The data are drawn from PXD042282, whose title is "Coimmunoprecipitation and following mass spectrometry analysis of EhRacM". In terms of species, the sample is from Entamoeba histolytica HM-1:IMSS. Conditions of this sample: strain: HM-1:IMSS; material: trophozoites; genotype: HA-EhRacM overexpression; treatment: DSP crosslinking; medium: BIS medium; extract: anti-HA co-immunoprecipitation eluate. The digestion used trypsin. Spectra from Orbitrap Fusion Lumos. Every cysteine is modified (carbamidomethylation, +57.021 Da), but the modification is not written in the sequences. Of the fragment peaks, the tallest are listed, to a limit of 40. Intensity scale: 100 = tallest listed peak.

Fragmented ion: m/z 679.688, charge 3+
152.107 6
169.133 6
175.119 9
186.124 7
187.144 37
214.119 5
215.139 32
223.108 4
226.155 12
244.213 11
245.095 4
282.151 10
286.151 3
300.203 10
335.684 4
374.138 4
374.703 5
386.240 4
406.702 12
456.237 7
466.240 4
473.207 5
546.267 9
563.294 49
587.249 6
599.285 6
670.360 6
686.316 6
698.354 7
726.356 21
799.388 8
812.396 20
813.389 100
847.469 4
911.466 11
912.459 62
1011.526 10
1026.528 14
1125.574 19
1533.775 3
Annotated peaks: 175.119: y(1), 186.124: internal VN-28, 187.144: a(2), 214.119: internal VN, 215.139: b(2), 226.155: internal PK, 245.095: internal PM(ox), 282.151: y(4)^2, 286.151: y(2)-17, 374.138: internal PM(ox)E, 466.240: y(3), 473.207: internal PM(ox)EV, 546.267: y(4)-17, 563.294: y(4), 587.249: internal PM(ox)EVN, 599.285: internal PKPM(ox)E, 686.316: internal PM(ox)EVNV, 698.354: internal PKPM(ox)EV, 726.356: y(5), 799.388: y(13)^2, 813.389: y(6), 912.459: y(7), 1011.526: y(8), 1026.528: b(9), 1125.574: y(9), 1533.775: y(13)-64
Possible peptides:
1. LTPKPM(ox)EVNVVSYPYQR, 99%
Formula: C92H145N23O27S
Calculated mass: 2036.0401 Da
Explained intensity: 80%
Cleavages seen: 10 of 16
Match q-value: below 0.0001
Observed mass: 2036.042 Da
Residues the ladder does not order: L1-T2, P3-K4, P5-V8, Y15-Q16